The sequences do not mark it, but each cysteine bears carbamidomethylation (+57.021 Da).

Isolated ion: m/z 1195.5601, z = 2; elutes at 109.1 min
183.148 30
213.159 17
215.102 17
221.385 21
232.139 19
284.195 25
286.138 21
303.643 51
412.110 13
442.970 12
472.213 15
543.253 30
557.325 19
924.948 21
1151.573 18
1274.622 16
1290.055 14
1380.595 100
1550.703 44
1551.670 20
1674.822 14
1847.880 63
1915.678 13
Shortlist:
1) DVAWAPSIGLPTSTIASCSQ[Deamidated]DGR 75%
2) anything else 25%
Precursor neutral mass: 2389.106 Da
Fragment assignments:
| m/z | ion |
|---|---|
| 215.102 | b2 |
| 232.139 | y2 |
| 284.195 | int(IGL) |
| 286.138 | b3 |
| 472.213 | b4 |
| 543.253 | b5 |
| 1380.595 | y13 |
| 1550.703 | y15 |
| 1847.880 | y18 |

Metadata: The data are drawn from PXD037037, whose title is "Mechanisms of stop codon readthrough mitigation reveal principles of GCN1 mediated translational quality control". Species listed for the study: Caenorhabditis elegans and Homo sapiens. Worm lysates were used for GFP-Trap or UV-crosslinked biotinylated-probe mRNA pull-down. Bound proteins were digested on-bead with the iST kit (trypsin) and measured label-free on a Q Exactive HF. The proteins were cleaved with trypsin. Fragmentation by HCD; spectra measured on Q Exactive HF.